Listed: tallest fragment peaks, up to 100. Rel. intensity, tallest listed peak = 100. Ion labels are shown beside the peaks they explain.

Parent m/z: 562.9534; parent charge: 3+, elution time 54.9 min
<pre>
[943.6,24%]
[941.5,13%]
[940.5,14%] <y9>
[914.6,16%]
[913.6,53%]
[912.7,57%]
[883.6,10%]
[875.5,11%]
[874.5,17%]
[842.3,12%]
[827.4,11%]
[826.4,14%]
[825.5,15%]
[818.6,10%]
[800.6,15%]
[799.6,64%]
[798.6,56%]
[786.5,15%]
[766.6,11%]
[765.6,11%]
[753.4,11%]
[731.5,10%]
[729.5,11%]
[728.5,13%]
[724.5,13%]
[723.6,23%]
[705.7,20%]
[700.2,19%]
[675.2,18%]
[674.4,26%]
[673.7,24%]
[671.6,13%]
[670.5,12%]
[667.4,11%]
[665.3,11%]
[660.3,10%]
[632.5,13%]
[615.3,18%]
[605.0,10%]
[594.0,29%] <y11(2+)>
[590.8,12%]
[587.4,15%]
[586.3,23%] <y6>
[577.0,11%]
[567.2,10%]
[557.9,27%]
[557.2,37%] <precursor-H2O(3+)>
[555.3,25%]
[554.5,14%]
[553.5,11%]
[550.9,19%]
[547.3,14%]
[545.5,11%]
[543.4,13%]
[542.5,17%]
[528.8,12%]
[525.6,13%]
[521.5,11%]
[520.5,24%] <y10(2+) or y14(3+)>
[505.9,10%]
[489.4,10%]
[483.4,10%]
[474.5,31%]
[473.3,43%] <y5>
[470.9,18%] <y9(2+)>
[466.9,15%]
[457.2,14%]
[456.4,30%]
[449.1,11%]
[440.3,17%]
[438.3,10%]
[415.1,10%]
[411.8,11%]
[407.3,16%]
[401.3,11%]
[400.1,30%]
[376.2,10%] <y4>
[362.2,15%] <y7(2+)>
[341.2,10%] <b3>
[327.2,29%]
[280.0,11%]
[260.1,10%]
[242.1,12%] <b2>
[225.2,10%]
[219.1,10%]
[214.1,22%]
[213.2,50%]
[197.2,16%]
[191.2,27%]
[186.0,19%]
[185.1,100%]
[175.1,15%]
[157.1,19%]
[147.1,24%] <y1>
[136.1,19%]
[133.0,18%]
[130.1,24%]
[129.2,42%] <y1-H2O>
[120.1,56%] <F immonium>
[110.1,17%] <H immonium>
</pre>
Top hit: QLVC[Carbamidomethyl]FVGC[Carbamidomethyl]HLPASAK (confidence 98%)
Precursor error: +0.1 ppm | Share of listed intensity explained: 19% | Bonds covered: 9 of 14 | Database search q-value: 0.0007 | Order not shown by the fragments: Q1-L2, F5-V6, G7-C8, A12-A14

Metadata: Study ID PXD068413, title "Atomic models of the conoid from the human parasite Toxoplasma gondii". This sample is of Toxoplasma gondii origin. The peptides come from proteins digested with trypsin. The spectra were recorded on Orbitrap Eclipse. Fragment masses are of low resolution, good to about 0.5 m/z.